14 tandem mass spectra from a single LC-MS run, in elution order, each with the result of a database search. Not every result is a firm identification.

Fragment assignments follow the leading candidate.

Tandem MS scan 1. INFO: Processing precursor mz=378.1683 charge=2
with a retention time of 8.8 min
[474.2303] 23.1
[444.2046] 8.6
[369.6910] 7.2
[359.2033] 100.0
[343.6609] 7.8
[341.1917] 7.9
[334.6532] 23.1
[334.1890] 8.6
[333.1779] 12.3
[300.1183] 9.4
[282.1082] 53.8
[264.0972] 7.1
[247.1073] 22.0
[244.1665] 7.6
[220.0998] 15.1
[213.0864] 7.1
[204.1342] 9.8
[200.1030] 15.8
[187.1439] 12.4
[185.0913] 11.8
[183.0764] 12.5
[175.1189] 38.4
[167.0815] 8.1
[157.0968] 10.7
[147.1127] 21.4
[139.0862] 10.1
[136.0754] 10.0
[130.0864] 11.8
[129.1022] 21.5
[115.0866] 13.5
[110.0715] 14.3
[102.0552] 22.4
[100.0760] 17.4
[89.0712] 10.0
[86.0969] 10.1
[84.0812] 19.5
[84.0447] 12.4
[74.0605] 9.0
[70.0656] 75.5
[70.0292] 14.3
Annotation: 175.1189 [y1+]; 359.2033 [y3+]; 474.2303 [y4+]; 334.6532 [y6++]; 185.0913 [b2+]; 282.1082 [b3+]; 341.1917 [y3-H2O+]; 167.0815 [b2-H2O+]; 264.0972 [b3-H2O+]; 157.0968 [a2+]; 213.0864 [internal DP]; 300.1183 [internal DPS]; 70.0656 [immonium P]
Best match: SPD[-18.0106]DPSR
Estimated confidence: favoured, 75%
Alternatives: S[-18.0106]PDDPSR (outside chance, 15%)
Positional isomers that this scan does not fully resolve.

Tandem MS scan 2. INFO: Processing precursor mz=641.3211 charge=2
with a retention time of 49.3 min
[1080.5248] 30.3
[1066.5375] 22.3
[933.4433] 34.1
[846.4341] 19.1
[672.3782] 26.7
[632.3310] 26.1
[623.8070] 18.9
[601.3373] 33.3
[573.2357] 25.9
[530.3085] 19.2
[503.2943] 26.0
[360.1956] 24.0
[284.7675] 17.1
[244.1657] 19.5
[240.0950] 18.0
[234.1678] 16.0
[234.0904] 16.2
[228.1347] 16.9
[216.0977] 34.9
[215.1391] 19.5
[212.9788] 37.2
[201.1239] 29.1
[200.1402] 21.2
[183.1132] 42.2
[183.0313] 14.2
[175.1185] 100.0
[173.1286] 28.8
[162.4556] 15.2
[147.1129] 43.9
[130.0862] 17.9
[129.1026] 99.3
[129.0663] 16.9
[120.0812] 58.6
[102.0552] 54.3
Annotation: 175.1185 [y1+]; 360.1956 [y3+]; 530.3085 [y5+]; 601.3373 [y6+]; 672.3782 [y7+]; 846.4341 [y8+]; 933.4433 [y9+]; 1080.5248 [y10+]; 201.1239 [b2+]; 183.1132 [b2-H2O+]; 173.1286 [a2+]; 129.0663 [internal AG]; 228.1347 [internal GLG]; 120.0812 [immonium F]
Best match: VTFSC[+71.0371]AAGLGQR selected as M+1
Estimated confidence: probable, 90%
PTMs: propionamide on C5
Matched intensity: 46%
Bond coverage: 8 of 11
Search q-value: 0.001

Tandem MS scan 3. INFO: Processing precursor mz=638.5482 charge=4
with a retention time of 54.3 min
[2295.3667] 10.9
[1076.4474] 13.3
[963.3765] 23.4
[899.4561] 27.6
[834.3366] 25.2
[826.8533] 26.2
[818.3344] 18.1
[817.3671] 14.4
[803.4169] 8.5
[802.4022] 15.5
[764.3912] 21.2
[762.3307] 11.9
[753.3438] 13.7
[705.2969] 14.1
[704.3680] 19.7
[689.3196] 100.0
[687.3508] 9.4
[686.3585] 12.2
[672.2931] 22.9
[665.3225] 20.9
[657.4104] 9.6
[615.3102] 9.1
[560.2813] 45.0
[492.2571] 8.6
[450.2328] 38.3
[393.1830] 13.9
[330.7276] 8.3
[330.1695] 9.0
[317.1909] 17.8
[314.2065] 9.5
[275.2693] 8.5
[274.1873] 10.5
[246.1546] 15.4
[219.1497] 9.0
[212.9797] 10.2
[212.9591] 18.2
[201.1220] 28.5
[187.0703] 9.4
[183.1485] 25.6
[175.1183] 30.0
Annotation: 175.1183 [y1+]; 246.1546 [y2+]; 317.1909 [y3+]; 560.2813 [y5+]; 689.3196 [y6+]; 802.4022 [y7+]; 899.4561 [y8+]; 450.2328 [y8++]; 704.3680 [b6+]; 762.3307 [b13++]; 826.8533 [b14++]; 672.2931 [y6-NH3+]; 615.3102 [b5-H2O+]; 686.3585 [b6-H2O+]; 753.3438 [b13-H2O++]; 818.3344 [b14-NH3++]
Best match: Q[+0.9840]KDIFAMDDKSENEPIENEAAR
Estimated confidence: favoured, 70%
Alternatives: QKDIFAMDDKSEN[+0.9840]EPIENEAAR (outside chance, 15%)
Positional isomers that this scan does not fully resolve.

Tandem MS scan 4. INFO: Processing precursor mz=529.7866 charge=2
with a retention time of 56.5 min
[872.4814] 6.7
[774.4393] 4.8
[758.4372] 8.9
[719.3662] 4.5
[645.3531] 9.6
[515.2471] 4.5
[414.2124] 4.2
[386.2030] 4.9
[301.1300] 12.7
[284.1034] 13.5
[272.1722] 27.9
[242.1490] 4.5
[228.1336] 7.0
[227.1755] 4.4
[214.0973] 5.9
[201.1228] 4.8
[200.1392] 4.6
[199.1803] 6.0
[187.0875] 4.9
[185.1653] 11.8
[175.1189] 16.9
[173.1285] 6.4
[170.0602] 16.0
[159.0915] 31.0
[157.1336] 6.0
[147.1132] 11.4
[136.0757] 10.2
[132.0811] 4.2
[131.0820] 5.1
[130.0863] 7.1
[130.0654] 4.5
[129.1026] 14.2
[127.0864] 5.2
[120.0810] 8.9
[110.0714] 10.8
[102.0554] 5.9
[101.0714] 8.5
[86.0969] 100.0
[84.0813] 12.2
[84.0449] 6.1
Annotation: 147.1132 [y1+]; 645.3531 [y5+]; 758.4372 [y6+]; 872.4814 [y7+]; 301.1300 [b2+]; 414.2124 [b3+]; 129.1026 [y1-H2O+]; 130.0863 [y1-NH3+]; 386.2030 [y3-H2O+]; 515.2471 [y4-NH3+]; 284.1034 [b2-NH3+]; 199.1803 [internal LL-CO]; 200.1392 [internal NL-CO]; 227.1755 [internal LL]; 228.1336 [internal NL]; 242.1490 [internal LQ]; 84.0449 [immonium Q-NH3]; 84.0813 [immonium K-NH3]; 86.0969 [immonium L/I]; 101.0714 [immonium Q]; 159.0915 [immonium W]
Best match: WNLLQQQ[+0.9840]K
Estimated confidence: uncertain, 50%
Alternatives: WNLLQQ[+0.9840]QK (outside chance, 25%); WNLLQ[+0.9840]QQK (outside chance, 20%)
Positional isomers that this scan does not fully resolve.

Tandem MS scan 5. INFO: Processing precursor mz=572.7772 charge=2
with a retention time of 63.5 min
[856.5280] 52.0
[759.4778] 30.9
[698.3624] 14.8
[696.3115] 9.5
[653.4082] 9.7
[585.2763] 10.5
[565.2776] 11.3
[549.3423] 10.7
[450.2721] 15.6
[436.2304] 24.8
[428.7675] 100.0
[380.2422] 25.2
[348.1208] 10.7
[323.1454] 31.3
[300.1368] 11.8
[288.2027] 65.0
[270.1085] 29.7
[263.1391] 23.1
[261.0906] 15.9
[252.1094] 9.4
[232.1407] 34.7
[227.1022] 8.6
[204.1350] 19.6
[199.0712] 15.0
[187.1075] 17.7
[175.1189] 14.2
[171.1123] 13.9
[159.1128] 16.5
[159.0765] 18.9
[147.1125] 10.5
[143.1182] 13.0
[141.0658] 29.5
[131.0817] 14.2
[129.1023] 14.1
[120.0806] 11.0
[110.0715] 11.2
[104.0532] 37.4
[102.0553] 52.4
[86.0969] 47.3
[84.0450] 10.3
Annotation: 263.1391 [y2+]; 585.2763 [y6+]; 698.3624 [y7+]; 187.1075 [b2+]; 300.1368 [b3-H2O+]; 159.1128 [a2+]; 252.1094 [internal GGH]; 323.1454 [internal GGHA]; 348.1208 [internal SME]; 84.0450 [immonium E-H2O]; 86.0969 [immonium L/I]; 102.0553 [immonium E]; 104.0532 [immonium M]; 110.0715 [immonium H]; 120.0806 [immonium F]
Best match: VSMELGGHAPF
Estimated confidence: favoured, 80%

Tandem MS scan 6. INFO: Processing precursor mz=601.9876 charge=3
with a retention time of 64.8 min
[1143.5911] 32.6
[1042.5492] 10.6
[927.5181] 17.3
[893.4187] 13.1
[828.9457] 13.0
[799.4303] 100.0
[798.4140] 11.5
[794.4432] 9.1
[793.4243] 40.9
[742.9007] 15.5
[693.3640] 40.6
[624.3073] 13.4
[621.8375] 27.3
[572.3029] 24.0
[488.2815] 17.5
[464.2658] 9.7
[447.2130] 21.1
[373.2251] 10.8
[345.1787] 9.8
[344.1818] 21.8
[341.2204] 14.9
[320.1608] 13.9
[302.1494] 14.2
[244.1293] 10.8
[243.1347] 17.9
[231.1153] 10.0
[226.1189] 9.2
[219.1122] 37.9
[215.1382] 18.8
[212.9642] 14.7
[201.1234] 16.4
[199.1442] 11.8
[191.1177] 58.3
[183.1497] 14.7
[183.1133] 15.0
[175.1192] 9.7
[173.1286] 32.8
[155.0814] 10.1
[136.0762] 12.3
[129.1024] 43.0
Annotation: 175.1192 [y1+]; 488.2815 [y4+]; 799.4303 [y7+]; 927.5181 [y8+]; 464.2658 [y8++]; 1042.5492 [y9+]; 1143.5911 [y10+]; 572.3029 [y10++]; 621.8375 [y11++]; 693.3640 [y12++]; 742.9007 [y13++]; 793.4243 [y14++]; 828.9457 [y15++]; 219.1122 [b2+]; 320.1608 [b3+]; 302.1494 [b3-H2O+]; 191.1177 [a2+]; 173.1286 [internal TV-CO]; 183.1133 [internal TV-H2O]; 201.1234 [internal TV]; 215.1382 [internal VE[+14.0157]-CO]; 243.1347 [internal VE[+14.0157]]; 244.1293 [internal DK]; 344.1818 [internal TVE[+14.0157]]; 345.1787 [internal TDK]
Best match: FATVE[+14.0157]VTDKPVDEALR
Estimated confidence: probable, 90%
PTMs: methylation on E5
Matched intensity: 74%
Bond coverage: 11 of 15
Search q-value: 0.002

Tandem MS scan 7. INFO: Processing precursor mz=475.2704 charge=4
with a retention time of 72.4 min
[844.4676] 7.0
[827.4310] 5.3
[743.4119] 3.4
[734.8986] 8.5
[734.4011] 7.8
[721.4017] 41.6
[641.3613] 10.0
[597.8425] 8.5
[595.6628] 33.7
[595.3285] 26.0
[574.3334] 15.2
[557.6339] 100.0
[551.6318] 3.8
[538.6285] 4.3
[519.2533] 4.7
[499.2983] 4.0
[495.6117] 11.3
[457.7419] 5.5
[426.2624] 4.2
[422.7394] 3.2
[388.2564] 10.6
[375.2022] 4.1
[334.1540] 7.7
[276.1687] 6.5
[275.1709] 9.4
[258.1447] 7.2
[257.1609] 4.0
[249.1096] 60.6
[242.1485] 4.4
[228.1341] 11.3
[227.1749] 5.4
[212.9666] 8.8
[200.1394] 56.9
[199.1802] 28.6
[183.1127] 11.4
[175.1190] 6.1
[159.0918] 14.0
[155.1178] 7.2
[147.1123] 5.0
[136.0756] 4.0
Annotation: 175.1190 [y1+]; 499.2983 [y4+]; 426.2624 [y7++]; 495.6117 [y12+++]; 538.6285 [y13+++]; 557.6339 [y14+++]; 595.3285 [y15+++]; 227.1749 [b2+]; 257.1609 [y2-NH3+]; 597.8425 [y10-NH3++]; 641.3613 [y11-NH3++]; 734.4011 [y12-NH3++]; 827.4310 [y14-NH3++]; 199.1802 [a2+]; 200.1394 [internal QV-CO]; 228.1341 [internal QV]; 159.0918 [immonium W]; 595.6628 [y15+++ isotope]; 734.8986 [y12-NH3++ isotope]
Best match: IIGEWSGFRPVRPQVR selected as M+1
Estimated confidence: probable, 85%
PTMs: none
Matched intensity: 60%
Bond coverage: 7 of 15
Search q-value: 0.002

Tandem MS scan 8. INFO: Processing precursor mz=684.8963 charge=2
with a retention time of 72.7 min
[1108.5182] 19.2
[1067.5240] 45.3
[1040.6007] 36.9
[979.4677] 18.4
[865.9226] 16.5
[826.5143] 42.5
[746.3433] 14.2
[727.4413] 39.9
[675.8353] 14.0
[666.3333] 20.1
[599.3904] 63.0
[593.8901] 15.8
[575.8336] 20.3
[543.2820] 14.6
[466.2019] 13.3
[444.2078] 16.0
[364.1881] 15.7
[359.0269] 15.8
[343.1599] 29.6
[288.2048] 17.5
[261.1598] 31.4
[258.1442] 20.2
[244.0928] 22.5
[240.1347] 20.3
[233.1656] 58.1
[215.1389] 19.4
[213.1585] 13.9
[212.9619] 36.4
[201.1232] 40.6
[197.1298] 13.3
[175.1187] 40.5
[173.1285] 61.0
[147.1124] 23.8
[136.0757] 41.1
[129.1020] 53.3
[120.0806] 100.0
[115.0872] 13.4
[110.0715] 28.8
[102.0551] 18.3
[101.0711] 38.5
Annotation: 175.1187 [y1+]; 288.2048 [y2+]; 599.3904 [y5+]; 727.4413 [y6+]; 826.5143 [y7+]; 1040.6007 [y9+]; 201.1232 [b2+]; 444.2078 [b4+]; 543.2820 [b5+]; 575.8336 [y10-H2O++]; 173.1285 [a2+]; 343.1599 [internal QDV]; 101.0711 [immonium Q]
Best match: SIQDVVQPLTLR
Estimated confidence: secure, 99%
PTMs: none
Matched intensity: 39%
Bond coverage: 8 of 11
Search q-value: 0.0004
Specificity: one end was not made by the enzyme

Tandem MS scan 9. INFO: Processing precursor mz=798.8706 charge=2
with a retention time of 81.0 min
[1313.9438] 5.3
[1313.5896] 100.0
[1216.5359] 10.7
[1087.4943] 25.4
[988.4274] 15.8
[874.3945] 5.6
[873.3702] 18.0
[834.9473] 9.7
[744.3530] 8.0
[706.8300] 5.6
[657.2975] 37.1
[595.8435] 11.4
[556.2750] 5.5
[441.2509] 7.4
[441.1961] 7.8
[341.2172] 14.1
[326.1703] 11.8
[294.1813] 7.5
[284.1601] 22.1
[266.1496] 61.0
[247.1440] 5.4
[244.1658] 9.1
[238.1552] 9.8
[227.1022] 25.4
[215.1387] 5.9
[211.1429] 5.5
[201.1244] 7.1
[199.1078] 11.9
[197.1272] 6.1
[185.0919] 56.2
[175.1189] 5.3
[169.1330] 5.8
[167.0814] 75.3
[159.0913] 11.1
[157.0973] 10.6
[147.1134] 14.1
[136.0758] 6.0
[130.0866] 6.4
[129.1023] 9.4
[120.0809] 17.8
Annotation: 147.1134 [y1+]; 294.1813 [y2+]; 441.2509 [y3+]; 556.2750 [y4+]; 744.3530 [y6+]; 988.4274 [y8+]; 1087.4943 [y9+]; 1216.5359 [y10+]; 1313.5896 [y11+]; 657.2975 [y11++]; 706.8300 [y12++]; 185.0919 [b2+]; 284.1601 [b3+]; 129.1023 [y1-H2O+]; 130.0866 [y1-NH3+]; 167.0814 [b2-H2O+]; 266.1496 [b3-H2O+]; 157.0973 [a2+]; 169.1330 [internal VP-CO]; 197.1272 [internal VP]; 199.1078 [internal PE-CO]; 227.1022 [internal PE]; 326.1703 [internal VPE]; 441.1961 [internal PEVD]; 120.0809 [immonium F]
Best match: PSVPEVDESTDFFK
Estimated confidence: secure, 99%
PTMs: none
Matched intensity: 81%
Bond coverage: 10 of 13
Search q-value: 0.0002
Specificity: one end was not made by the enzyme

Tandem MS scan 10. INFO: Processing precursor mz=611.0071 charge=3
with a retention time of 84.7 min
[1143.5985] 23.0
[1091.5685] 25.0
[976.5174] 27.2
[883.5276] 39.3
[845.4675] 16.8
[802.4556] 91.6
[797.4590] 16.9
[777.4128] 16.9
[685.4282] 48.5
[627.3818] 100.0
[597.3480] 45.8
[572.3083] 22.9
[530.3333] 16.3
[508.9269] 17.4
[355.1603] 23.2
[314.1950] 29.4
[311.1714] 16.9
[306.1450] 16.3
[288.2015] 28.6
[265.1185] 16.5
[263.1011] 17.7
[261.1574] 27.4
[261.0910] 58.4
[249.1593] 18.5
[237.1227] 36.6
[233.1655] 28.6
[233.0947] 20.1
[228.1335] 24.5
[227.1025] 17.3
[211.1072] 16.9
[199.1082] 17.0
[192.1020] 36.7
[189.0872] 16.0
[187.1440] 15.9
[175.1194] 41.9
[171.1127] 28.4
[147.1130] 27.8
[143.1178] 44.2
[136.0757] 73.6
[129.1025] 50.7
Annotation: 147.1130 [y1+]; 685.4282 [y7+]; 883.5276 [y9+]; 1143.5985 [y11+]; 572.3083 [y11++]; 171.1127 [b2+]; 129.1025 [y1-H2O+]; 311.1714 [b4-H2O+]; 143.1178 [a2+]
Best match: GISAFLVPM[+31.9898]PTPGLTLGK
Estimated confidence: uncertain, 40%

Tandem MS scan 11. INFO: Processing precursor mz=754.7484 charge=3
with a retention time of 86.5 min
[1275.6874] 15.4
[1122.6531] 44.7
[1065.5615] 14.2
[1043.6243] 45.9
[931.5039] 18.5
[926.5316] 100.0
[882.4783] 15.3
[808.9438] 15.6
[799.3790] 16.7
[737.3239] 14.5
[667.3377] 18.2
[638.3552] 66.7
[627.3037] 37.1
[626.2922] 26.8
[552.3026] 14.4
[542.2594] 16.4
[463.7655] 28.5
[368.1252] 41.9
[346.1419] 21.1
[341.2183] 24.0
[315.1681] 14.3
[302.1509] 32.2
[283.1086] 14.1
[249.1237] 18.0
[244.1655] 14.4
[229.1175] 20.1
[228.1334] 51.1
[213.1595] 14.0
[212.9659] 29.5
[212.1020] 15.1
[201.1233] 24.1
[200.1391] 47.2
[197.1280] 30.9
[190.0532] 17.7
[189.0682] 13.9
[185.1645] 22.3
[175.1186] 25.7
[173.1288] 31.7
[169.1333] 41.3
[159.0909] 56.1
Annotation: 926.5316 [y8+]; 463.7655 [y8++]; 1122.6531 [y10+]; 228.1334 [b2+]; 341.2183 [b3+]; 882.4783 [b8+]; 200.1391 [a2+]; 346.1419 [internal PM[+15.9949]T]; 667.3377 [internal PNLNLD]; 159.0909 [immonium W]
Best match: NILPM[+15.9949]TPVWAPVPNLNLDLK selected as M+1
Estimated confidence: favoured, 65%

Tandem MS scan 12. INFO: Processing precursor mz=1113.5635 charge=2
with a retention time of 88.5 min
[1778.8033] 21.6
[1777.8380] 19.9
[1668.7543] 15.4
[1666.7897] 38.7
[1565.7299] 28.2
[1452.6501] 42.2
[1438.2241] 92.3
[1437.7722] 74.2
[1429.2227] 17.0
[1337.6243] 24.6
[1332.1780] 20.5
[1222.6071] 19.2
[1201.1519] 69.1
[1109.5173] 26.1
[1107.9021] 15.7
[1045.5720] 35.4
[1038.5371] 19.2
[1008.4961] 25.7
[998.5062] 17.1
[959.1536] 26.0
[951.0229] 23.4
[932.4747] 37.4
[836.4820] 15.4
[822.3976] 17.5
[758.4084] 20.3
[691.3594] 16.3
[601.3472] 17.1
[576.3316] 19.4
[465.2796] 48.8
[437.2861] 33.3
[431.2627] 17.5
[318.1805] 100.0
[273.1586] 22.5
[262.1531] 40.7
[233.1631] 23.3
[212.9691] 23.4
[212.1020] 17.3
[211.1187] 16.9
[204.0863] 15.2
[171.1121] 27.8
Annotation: 576.3316 [y5+]; 691.3594 [y6+]; 822.3976 [y7+]; 1109.5173 [y9+]; 1222.6071 [y10+]; 1337.6243 [y11+]; 1452.6501 [y12+]; 1565.7299 [y13+]; 1666.7897 [y14+]; 171.1121 [b2+]; 318.1805 [b3+]; 431.2627 [b4+]; 1777.8380 [y15-NH3+]
Best match: AVFIQTLDDLTWMDAETKK selected as M+1
Estimated confidence: secure, 99%
PTMs: none
Matched intensity: 33%
Bond coverage: 12 of 18
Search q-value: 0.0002

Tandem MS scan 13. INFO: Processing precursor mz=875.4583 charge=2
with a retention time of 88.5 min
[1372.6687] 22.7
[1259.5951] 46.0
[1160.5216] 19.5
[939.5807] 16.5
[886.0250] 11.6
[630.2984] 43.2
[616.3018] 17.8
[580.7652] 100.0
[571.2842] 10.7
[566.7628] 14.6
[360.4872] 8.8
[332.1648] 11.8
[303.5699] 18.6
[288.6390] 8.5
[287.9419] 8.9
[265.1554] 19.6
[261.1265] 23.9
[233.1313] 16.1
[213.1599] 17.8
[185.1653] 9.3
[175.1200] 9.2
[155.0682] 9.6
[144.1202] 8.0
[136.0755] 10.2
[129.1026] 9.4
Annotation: 265.1554 [y2+]; 261.1265 [b2+]; 332.1648 [b3+]; 1160.5216 [b10+]; 580.7652 [b10++]; 1259.5951 [b11+]; 630.2984 [b11++]; 1372.6687 [b12+]; 233.1313 [a2+]; 185.1653 [internal VL-CO]; 213.1599 [internal VL]
Best match: M[+15.9949]LAEDELRDAVLLVF
Estimated confidence: probable, 90%
PTMs: oxidation on M1
Matched intensity: 67%
Bond coverage: 6 of 14
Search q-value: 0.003
Specificity: one end was not made by the enzyme

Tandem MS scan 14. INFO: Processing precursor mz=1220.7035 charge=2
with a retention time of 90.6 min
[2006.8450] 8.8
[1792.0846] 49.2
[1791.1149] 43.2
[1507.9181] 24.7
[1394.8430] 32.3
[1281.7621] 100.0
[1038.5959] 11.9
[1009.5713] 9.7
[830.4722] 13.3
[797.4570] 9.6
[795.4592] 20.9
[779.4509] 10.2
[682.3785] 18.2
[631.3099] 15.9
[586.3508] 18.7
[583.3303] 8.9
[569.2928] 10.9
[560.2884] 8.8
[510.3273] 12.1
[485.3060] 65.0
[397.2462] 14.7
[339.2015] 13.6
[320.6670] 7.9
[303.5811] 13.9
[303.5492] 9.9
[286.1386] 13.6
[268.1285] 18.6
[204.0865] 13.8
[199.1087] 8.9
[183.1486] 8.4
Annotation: 485.3060 [y4+]; 586.3508 [y5+]; 830.4722 [y7+]; 1281.7621 [y11+]; 1394.8430 [y12+]; 1507.9181 [y13+]; 1791.1149 [y16+]; 1038.5959 [y19++]; 631.3099 [b6-H2O+]; 199.1087 [internal PT]; 268.1285 [internal PTS-H2O]; 286.1386 [internal PTS]; 339.2015 [internal PIQ]; 510.3273 [internal PSVIL]; 569.2928 [internal PTSPSV]
Best match: YSLPTSPSVILPIQIMLTPLQK selected as M+1
Estimated confidence: probable, 90%
PTMs: none
Matched intensity: 65%
Bond coverage: 8 of 21
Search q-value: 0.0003

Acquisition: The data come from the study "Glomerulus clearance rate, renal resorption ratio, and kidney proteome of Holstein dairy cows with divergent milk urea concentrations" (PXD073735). The origin of the sample is Bos taurus. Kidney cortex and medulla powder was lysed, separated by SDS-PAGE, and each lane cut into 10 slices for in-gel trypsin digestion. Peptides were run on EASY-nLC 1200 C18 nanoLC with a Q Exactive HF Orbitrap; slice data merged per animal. Experimental condition: strain: German Holstein; material: kidney cortex and medulla; medium: total mixed ration, 15% crude protein. Proteolysis: trypsin. The mass spectrometer used for acquisition was Q Exactive HF.